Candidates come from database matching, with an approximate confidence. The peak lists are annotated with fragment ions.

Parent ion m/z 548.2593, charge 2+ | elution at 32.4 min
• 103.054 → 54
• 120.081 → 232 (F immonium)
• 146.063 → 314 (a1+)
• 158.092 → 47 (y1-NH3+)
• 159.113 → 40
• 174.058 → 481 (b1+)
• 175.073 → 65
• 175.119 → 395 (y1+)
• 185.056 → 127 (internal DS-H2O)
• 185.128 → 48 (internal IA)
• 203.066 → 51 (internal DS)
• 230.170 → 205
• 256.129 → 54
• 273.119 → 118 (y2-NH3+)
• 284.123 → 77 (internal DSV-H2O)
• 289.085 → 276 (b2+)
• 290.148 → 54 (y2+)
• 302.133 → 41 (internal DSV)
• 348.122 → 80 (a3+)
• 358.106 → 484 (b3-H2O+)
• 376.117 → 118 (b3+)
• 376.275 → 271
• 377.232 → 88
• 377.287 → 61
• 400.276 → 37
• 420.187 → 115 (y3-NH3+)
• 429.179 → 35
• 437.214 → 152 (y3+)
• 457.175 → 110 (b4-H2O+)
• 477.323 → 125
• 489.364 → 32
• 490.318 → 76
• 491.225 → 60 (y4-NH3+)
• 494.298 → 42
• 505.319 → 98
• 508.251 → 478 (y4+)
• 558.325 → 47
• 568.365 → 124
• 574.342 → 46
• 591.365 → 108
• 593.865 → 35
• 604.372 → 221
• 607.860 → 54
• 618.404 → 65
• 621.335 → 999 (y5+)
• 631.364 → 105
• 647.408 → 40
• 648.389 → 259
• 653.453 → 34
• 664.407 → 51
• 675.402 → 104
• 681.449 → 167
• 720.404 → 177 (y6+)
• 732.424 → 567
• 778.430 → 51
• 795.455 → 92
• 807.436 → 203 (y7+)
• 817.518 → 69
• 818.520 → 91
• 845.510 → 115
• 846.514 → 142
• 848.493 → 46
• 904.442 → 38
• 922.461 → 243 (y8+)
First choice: [Acetyl]-MDSVIAFDR
Confidence: confident
Mods: acetylation on the N-terminus
Precursor mass error: -2.4 ppm
Cleavages seen: 8 of 8
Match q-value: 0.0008
Observed mass: 1094.504 Da
Likely also present: [TMT6plex]-FLNAGIFGNTK[TMT6plex], charge 3, m/z 547.32; its peaks: y1+ 376.275, y2+ 477.323, y3+ 591.365, y4+ 648.389, b4+ 675.402, b5+ 732.424, y5+ 795.455, b6+ 845.510

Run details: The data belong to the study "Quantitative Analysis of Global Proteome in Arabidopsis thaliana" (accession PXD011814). The sample originates from Arabidopsis thaliana. Sample details: material: seedling. Digest: trypsin. The instrument was Q Exactive, and the fragmentation method was HCD.